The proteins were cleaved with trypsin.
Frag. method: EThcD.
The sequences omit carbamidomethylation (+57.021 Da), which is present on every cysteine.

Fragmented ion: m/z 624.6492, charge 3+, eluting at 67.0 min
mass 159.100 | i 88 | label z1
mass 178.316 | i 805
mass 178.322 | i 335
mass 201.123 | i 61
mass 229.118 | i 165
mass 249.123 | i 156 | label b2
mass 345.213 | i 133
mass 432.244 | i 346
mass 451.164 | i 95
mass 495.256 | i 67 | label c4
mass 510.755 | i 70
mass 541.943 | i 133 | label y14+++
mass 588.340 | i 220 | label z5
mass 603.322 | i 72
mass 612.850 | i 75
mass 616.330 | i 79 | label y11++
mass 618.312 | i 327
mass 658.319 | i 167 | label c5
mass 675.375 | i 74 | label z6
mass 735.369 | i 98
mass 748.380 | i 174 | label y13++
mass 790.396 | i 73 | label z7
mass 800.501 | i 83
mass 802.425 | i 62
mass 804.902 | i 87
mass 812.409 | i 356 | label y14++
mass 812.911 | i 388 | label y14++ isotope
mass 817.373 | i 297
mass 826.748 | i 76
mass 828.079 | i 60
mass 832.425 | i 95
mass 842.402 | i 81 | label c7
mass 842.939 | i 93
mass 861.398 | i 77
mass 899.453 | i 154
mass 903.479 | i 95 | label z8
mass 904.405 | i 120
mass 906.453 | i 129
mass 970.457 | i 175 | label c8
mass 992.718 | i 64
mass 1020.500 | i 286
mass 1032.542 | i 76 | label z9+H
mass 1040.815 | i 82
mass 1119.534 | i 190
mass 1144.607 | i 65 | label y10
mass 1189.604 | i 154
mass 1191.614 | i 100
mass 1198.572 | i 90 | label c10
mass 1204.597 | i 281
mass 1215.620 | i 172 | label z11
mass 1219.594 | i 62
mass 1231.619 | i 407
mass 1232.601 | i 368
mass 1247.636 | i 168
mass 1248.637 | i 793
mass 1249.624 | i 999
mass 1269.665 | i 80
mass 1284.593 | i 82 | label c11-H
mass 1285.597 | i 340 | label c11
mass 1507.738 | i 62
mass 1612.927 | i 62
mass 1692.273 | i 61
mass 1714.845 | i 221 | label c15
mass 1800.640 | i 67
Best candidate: TFQTYSPQIDSMAVKR, 0.99
PTMs: none | Chemical formula: C82H130N22O26S | Calculated mass: 1870.9247 Da | Error: +0.6 ppm | Explained intensity: 29% | Bond coverage: 11 of 15 | Precursor neutral mass: 1870.926 Da
Likely also present: DISMQELSPTK [z=2] - 229.12 = b2, 345.21 = y3, 432.24 = y4, 802.43 = y7, 817.37 = b7, 904.41 = b8, 1020.50 = y9